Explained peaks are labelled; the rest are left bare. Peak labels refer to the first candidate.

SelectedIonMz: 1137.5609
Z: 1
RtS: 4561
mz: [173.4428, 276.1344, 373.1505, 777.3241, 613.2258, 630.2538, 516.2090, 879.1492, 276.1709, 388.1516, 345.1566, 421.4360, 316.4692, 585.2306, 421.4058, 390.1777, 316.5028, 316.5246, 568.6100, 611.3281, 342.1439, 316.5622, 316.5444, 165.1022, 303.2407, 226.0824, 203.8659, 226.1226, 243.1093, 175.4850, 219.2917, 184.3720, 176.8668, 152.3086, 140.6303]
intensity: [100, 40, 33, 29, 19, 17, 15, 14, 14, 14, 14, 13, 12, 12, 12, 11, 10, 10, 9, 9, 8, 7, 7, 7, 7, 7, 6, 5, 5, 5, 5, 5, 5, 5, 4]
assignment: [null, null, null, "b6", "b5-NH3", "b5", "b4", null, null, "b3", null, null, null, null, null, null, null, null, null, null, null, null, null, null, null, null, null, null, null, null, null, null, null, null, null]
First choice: [Gln->pyro-Glu]-QEFQNFKTL (prob. 0.98)
Modifications: cyclisation to pyroglutamate on the N-terminus
Molecular formula: C53H76N12O16
Calculated mass: 1136.5502 Da
Precursor error: +3.0 ppm
Intensity explained: 19%
Backbone bonds with an ion: 4 of 8
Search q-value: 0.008
From protein: Centromere-associated protein E (CENPE, Q02224)
Position in protein: 817-825
Order not fixed by the main ion series: Q1-F3, K7-L9

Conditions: This one is from Homo sapiens. No protease step here; the peptides were measured undigested. The measurements were made on Orbitrap Fusion.